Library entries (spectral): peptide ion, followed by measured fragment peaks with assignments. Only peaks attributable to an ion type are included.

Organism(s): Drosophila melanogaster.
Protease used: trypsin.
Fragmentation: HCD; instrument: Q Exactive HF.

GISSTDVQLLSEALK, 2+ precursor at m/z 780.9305
129.102 / 8.7% y1-H2O+
130.087 / 8.9% y1-NH3+
143.118 / 100.0% a2+
147.076 / 5.7% internal SS-CO
147.113 / 19.3% y1+
157.061 / 6.1% internal SS-H2O
171.113 / 32.6% b2+
175.072 / 7.7% internal SS
185.128 / 5.0% internal AL
201.123 / 4.0% internal IS
217.081 / 5.4% internal TD
228.134 / 6.8% internal VQ
240.134 / 8.8% b3-H2O+
258.144 / 15.2% b3+
260.197 / 11.3% y2+
288.119 / 11.0% internal SEA
298.139 / 5.7% internal TDV-H2O
304.114 / 5.1% internal STD
316.151 / 3.9% internal TDV
327.167 / 6.5% b4-H2O+
331.234 / 15.8% y3+
343.163 / 6.2% internal DVQ
391.146 / 12.6% internal SSTD
442.262 / 4.3% y4-H2O+
456.246 / 4.1% internal DVQL
460.278 / 11.6% y4+
543.244 / 3.8% b6-H2O+
547.309 / 41.1% y5+
660.396 / 34.4% y6+
773.479 / 34.0% y7+
883.521 / 4.9% y8-H2O+
884.511 / 17.6% y8-NH3+
901.538 / 42.3% y8+
1000.605 / 25.7% y9+
1115.633 / 31.5% y10+
1216.683 / 20.7% y11+
1303.705 / 14.0% y12+
1390.744 / 24.0% y13+
Estimated probability: 99%

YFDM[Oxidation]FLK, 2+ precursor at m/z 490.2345
84.082 / 6.3% immonium K-NH3
86.097 / 39.2% immonium L/I
120.081 / 37.2% immonium F
129.103 / 7.2% y1-H2O+
130.087 / 7.2% y1-NH3+
136.076 / 100.0% immonium Y
147.113 / 11.9% y1+
260.197 / 5.3% y2+
263.073 / 6.9% internal DM[Oxidation]
283.145 / 23.2% a2+
407.266 / 5.5% y3+
410.139 / 12.3% internal FDM[Oxidation]
605.331 / 13.4% y5-CH4SO+
669.329 / 10.9% y5+
752.400 / 11.0% y6-CH4SO+
816.396 / 7.4% y6+
Estimated probability: 99%

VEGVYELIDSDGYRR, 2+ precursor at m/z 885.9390
136.076 / 23.7% immonium Y
175.119 / 71.8% y1+
201.123 / 21.2% a2+
229.119 / 28.9% b2+
286.139 / 63.7% b3+
293.112 / 19.9% internal YE
320.160 / 5.1% internal GVY
357.214 / 33.8% a4+
385.208 / 23.0% b4+
406.196 / 12.6% internal YEL
449.202 / 14.0% internal EGVY
534.279 / 17.5% y4-NH3+
547.784 / 19.7% y9++
551.305 / 100.0% y4+
677.317 / 17.5% b6+
693.837 / 5.9% y11++
694.336 / 6.6% y11++ isotope
735.350 / 51.4% y6-H2O+
753.365 / 64.0% y6+
771.878 / 59.8% y13++
790.402 / 19.4% b7+
836.399 / 14.5% y14++
851.367 / 26.0% y7-NH3+
876.933 / 25.1% precursor-H2O++
903.477 / 6.0% b8+
963.461 / 7.1% y8-H2O+
964.455 / 22.7% y8-NH3+
981.481 / 6.0% y8+
1018.507 / 17.0% b9+
1076.543 / 7.7% y9-H2O+
1077.535 / 16.0% y9-NH3+
1206.561 / 15.2% y10-NH3+
1368.656 / 7.0% y11-H2O+
1369.657 / 28.6% y11-NH3+
1386.665 / 7.3% y11+
Estimated probability: 99%

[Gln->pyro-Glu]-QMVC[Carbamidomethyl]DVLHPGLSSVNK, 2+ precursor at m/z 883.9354
129.103 / 23.9% y1-H2O+
130.086 / 9.3% y1-NH3+
133.043 / 11.1% immonium C(cam)
147.113 / 13.5% y1+
235.119 / 3.5% internal HP
244.130 / 9.3% y2-NH3+
261.156 / 26.5% y2+
276.066 / 22.1% internal C[Carbamidomethyl]D
314.153 / 4.3% a3+
342.152 / 14.8% b3+
375.135 / 26.6% internal VC[Carbamidomethyl]D
447.254 / 4.0% y4+
502.181 / 4.6% b4+
617.205 / 59.1% b5+
688.279 / 10.0% a6+
704.393 / 14.6% y7+
716.274 / 27.8% b6+
762.888 / 4.4% y14++
783.437 / 4.0% y8-H2O+
784.421 / 3.9% y8-NH3+
801.446 / 100.0% y8+
920.491 / 10.0% y9-H2O+
938.515 / 29.8% y9+
966.414 / 29.7% b8+
1051.590 / 13.3% y10+
1233.560 / 3.4% b11+
1302.613 / 3.3% b12-H2O+
1389.609 / 4.3% b13-H2O+
1407.643 / 4.4% b13+
1425.706 / 4.5% y13+
1506.687 / 5.3% b14+
1620.725 / 3.4% b15+
Estimated probability: 99%

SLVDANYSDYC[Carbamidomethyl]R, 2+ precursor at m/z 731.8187
173.128 / 100.0% a2+
175.119 / 16.0% y1+
183.113 / 7.1% b2-H2O+
201.123 / 80.6% b2+
215.102 / 10.4% internal VD
335.146 / 4.1% y2+
498.212 / 22.8% y3+
613.238 / 3.2% y4+
700.271 / 36.7% y5+
863.336 / 27.5% y6+
960.340 / 3.5% y7-NH3+
977.377 / 31.2% y7+
1048.416 / 33.4% y8+
1163.438 / 52.0% y9+
1262.494 / 15.9% y10+
Estimated probability: 99%

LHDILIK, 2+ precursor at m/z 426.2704
84.081 / 21.9% immonium K-NH3
86.097 / 100.0% immonium L/I
110.072 / 27.0% immonium H
129.102 / 24.1% y1-H2O+
130.086 / 25.4% y1-NH3+
147.112 / 39.0% y1+
223.155 / 8.0% a2+
251.149 / 17.4% b2+
260.196 / 10.1% y2+
342.204 / 9.8% internal DIL
366.177 / 6.5% b3+
369.731 / 12.4% y6++
373.280 / 2.7% y3+
479.260 / 15.4% b4+
592.340 / 8.4% b5+
601.391 / 3.0% y5+
Estimated probability: 99%